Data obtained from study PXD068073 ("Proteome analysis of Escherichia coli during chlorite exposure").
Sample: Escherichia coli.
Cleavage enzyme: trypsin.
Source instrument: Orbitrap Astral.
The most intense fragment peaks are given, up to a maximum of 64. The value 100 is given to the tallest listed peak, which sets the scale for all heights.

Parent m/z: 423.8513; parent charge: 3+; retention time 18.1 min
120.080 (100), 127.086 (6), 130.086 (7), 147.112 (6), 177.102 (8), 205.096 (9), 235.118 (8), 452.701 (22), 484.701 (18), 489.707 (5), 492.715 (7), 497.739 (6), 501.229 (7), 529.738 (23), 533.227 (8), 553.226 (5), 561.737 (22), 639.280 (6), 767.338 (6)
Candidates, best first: {"FGPHQDM[+15.9949]M[+15.9949]FK": "fairly confident"}
Formula: C56H80N14O16S2
Matched intensity: 89%
Cleavages seen: 4 of 9
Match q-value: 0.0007
From protein: Periplasmic chaperone Spy (spy, Q8XDZ4)
Location: 44-53
Precursor neutral mass: 1268.532 Da
Residues the ladder does not order: H4-F9
Identified fragments:
120.080  imm. F
529.738  y9-CH4SO²⁺
452.701  y7-CH4SO²⁺
561.737  y9²⁺
484.701  y7²⁺
205.096  b2
177.102  a2
235.118  PH internal
533.227  y8²⁺
501.229  y8-CH4SO²⁺
130.086  y1-NH3
767.338  y6-CH4SO
147.112  y1
639.280  y5-CH4SO